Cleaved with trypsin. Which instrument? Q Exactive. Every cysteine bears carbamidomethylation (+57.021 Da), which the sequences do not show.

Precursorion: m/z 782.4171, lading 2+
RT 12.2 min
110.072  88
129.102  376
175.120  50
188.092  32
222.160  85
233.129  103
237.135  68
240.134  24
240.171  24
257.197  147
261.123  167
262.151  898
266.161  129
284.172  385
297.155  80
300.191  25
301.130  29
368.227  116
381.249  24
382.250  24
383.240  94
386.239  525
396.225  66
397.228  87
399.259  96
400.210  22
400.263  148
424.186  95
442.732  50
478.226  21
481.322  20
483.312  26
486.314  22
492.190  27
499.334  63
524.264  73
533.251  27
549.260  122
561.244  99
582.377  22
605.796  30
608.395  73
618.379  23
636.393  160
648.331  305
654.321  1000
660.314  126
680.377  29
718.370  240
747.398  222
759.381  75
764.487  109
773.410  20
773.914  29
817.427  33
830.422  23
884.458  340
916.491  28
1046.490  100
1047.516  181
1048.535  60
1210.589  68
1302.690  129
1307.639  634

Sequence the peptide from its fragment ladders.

The precursor sits at m/z 782.4171 with charge 2+, so the neutral mass is 1562.820 Da.

y series from the C-terminal end, starting value H2O + H+ (19.018):
y1 175.120: +156.102 = R
y2 262.151: +87.031 = S
y4 478.226: +216.075 = possibly D + T, or E + S (order not shown)
y5 549.260: +71.034 = A
y6 648.331: +99.071 = V
y7 747.398: +99.067 = V
y8 884.458: +137.060 = H
y9 1047.516: +163.058 = Y
y10 1210.589: +163.073 = Y
y11 1307.639: +97.050 = P
Going from the last y ion to the whole peptide (MH+): 256.19 = tentatively K + K

b series | from N-terminus | start H+ (1.007):
b2 257.197: +256.190 = tentatively K + K
b 680.377: +423.180 = a gap (residues unknown)
b 1302.690: +622.313 = a gap (residues unknown)
Beyond the last b ion, up to the whole peptide (MH+, less water): 243.13 = possibly D + K, or R + S (order not shown)

That gives <gap 256.190>PYYHVVA<gap 216.075>SR; these steps do not settle the rest.

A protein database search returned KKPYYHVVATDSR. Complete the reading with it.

KK weighs 256.190, for the gap of 256.190.
TD weighs 216.075, for the gap of 216.075.
Peptide mass: 1562.821 Da (calculated).

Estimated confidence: almost certain
Interpreted peaks:
110.072 → imm. H
175.120 → y1+
233.129 → internal PY-CO
237.135 → internal HV
240.171 → b2-NH3+
257.197 → b2+
261.123 → internal PY
262.151 → y2+
301.130 → internal YH
424.186 → internal PYY
442.732 → y8++
478.226 → y4+
524.264 → y9++
549.260 → y5+
561.244 → internal PYYH
605.796 → y10++
648.331 → y6+
654.321 → y11++
660.314 → internal PYYHV
680.377 → b5+
718.370 → y12++
747.398 → y7+
759.381 → internal PYYHVV
773.410 → prec-H2O++
773.914 → prec-H2O++ isotope
884.458 → y8+
1047.516 → y9+
1210.589 → y10+
1302.690 → b11+
1307.639 → y11+